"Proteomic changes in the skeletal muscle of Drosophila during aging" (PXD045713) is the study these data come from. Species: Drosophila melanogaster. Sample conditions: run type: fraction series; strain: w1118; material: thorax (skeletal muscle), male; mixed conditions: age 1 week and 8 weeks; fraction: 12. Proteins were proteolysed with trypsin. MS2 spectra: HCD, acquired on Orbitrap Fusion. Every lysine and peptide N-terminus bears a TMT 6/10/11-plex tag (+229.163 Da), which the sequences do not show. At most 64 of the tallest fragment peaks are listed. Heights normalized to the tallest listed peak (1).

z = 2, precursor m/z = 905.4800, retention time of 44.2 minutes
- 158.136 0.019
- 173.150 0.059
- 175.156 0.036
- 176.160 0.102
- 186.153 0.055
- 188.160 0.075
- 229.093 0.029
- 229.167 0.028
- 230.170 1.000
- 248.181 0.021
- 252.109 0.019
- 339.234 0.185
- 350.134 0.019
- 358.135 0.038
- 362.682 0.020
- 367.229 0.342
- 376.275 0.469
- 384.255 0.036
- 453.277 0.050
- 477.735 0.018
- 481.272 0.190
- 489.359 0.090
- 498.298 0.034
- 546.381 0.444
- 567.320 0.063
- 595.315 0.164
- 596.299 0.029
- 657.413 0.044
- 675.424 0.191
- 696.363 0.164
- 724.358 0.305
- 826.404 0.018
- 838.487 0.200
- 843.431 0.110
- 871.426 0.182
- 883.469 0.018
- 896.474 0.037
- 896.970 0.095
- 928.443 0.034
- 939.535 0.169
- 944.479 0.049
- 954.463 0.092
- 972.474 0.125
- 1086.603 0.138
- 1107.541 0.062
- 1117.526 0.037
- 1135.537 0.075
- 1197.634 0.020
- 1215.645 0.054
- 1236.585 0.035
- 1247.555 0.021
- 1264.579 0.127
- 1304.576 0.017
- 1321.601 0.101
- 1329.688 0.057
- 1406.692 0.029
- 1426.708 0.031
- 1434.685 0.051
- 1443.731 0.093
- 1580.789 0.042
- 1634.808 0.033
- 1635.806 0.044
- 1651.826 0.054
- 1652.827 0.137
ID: HNNEFTYEGIK (99%)
Modified residues: only the fixed ones; Chemical formula: C76[13C]8H126N18[15N]2O24; Calculated mass: 1808.9463 Da; Mass error: -0.5 ppm; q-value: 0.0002; Source protein: Probable cytochrome P450 6a23 (Cyp6a23, Q9V771); Position in protein: 342-352; Order taken from the database: none
Ions assigned: 376.275 = y1 +K, 489.359 = y2 +I, 546.381 = y3 +G, 675.424 = y4 +E, 838.487 = y5 +Y, 939.535 = y6 +T, 1086.603 = y7 +F, 1215.645 = y8 +E, 1329.688 = y9 +N, 1443.731 = y10 +N, 367.229 = b1 +H, 481.272 = b2 +N, 595.315 = b3 +N, 724.358 = b4 +E, 871.426 = b5 +F, 972.474 = b6 +T, 1135.537 = b7 +Y, 1264.579 = b8 +E, 1321.601 = b9 +G, 1434.685 = b10 +I, 657.413 = y4-H2O, 1197.634 = y8-H2O, 1426.708 = y10-NH3, 954.463 = b6-H2O, 477.735 = b6-H2O^2, 1117.526 = b7-H2O, 1247.555 = b8-NH3, 1304.576 = b9-NH3, 339.234 = a1, 453.277 = a2, 567.320 = a3, 696.363 = a4, 843.431 = a5, 944.479 = a6, 1107.541 = a7, 1236.585 = a8, 1406.692 = a10, 896.474 = p-H2O^2, 896.970 = p-NH3^2, 229.093 = NN internal, 350.134 = YEG internal, 358.135 = NNE internal, 230.170 = intact tag